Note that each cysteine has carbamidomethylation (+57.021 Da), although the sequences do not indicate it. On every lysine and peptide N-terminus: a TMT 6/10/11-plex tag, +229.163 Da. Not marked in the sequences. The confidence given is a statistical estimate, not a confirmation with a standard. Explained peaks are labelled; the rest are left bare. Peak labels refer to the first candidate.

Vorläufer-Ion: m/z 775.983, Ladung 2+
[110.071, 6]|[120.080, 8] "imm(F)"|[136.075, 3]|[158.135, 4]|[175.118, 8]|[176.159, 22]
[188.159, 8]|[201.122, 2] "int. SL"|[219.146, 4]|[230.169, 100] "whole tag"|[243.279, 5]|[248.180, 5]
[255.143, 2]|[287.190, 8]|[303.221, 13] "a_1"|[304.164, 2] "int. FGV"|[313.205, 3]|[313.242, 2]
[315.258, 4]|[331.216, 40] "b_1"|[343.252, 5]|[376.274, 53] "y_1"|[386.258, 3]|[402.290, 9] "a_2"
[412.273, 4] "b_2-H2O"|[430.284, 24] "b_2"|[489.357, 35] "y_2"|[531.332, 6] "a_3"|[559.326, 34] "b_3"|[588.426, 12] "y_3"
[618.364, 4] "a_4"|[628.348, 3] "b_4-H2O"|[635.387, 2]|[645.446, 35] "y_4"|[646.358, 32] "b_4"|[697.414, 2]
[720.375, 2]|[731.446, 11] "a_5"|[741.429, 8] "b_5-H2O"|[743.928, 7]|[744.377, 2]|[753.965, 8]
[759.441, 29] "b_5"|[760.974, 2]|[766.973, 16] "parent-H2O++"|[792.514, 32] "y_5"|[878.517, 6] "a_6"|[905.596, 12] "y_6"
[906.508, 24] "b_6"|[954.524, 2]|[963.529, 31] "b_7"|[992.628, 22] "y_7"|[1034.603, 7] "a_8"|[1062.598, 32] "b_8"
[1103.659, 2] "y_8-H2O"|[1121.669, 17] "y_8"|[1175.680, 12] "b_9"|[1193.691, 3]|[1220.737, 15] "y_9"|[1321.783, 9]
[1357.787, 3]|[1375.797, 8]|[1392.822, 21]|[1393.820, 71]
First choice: TVESLFGVLK - 99%
Monoisotopic mass: 1549.9485 Da; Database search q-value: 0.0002; Protein: DNA polymerase V (NEMVEDRAFT_v1g240401, A7RSJ5)

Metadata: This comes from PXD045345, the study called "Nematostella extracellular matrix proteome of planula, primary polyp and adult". Biological source: Nematostella vectensis. The sample: material: decellularized mesoglea (extracellular matrix). The digesting enzyme was trypsin. MS instrument: Q Exactive.